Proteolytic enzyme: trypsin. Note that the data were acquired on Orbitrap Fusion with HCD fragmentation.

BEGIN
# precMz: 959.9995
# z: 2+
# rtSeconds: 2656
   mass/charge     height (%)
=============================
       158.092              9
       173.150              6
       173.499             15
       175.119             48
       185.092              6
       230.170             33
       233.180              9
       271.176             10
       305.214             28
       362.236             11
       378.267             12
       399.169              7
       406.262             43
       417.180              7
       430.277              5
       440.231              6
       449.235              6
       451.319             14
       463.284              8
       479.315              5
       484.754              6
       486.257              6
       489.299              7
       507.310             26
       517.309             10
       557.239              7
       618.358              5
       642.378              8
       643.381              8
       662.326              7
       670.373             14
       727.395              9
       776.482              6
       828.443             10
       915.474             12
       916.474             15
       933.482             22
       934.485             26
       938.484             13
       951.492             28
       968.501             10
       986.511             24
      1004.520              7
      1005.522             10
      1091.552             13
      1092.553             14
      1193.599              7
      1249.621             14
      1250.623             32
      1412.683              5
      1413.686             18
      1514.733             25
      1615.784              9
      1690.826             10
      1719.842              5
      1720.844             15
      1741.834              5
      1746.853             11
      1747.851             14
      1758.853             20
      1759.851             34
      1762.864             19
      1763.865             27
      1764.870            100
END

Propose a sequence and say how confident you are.
[+304.2071]-TTYGTSAPSMTSAALR
P(correct): 99%

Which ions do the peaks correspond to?
ion	m/z
y1	175.12
b1	406.26
prec-NH3^2+	951.49
intact tag	305.21
y9 M+1	934.49
b2	507.31
b7	986.51
y9	933.48
b3	670.37
y11 M+1	1092.55
y13	1249.62
y11	1091.55
b6	915.47
a1	378.27
b7-H2O	968.50
y2-NH3	271.18
b5	828.44
y5	517.31
y1-NH3	158.09
b4	727.40
a3	642.38
internal-PSMT	417.18
y10	1004.52
b2-H2O	489.30
y4	430.28
y14	1412.68
y6	618.36
a2	479.32